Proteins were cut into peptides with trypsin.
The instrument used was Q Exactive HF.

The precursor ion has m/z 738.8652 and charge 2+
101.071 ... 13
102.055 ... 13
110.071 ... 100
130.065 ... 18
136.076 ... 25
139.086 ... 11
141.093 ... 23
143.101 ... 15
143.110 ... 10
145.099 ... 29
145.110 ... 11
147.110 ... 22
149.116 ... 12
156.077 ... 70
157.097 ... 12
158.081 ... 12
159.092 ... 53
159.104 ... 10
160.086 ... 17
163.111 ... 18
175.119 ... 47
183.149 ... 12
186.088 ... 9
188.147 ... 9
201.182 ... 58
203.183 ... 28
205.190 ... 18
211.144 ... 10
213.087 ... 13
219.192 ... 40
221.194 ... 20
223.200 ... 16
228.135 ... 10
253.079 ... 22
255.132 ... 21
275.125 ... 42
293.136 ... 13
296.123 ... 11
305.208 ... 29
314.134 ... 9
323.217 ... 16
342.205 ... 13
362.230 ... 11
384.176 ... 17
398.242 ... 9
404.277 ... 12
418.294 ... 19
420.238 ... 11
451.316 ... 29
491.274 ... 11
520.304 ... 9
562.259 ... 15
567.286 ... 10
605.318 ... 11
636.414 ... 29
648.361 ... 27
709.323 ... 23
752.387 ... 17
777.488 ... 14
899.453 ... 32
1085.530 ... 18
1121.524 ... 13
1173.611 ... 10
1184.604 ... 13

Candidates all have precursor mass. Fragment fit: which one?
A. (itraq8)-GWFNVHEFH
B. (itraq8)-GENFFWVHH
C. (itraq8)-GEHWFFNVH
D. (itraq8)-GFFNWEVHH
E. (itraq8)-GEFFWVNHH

Answer: B
Matched b and y ions by option: 2 for A, 9 for B, 3 for C, 5 for D and 5 for E.

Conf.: firm
Identified fragments: y1 +H at 156.077, y2 +H at 293.136, b1 +(itraq8)-G at 362.230, b2 +E at 491.274, b3 +N at 605.318, b4 +F at 752.387, b5 +F at 899.453, b6 +W at 1085.530, b7 +V at 1184.604, y2-H2O at 275.125, immonium E at 102.055, immonium H at 110.071, immonium W at 159.092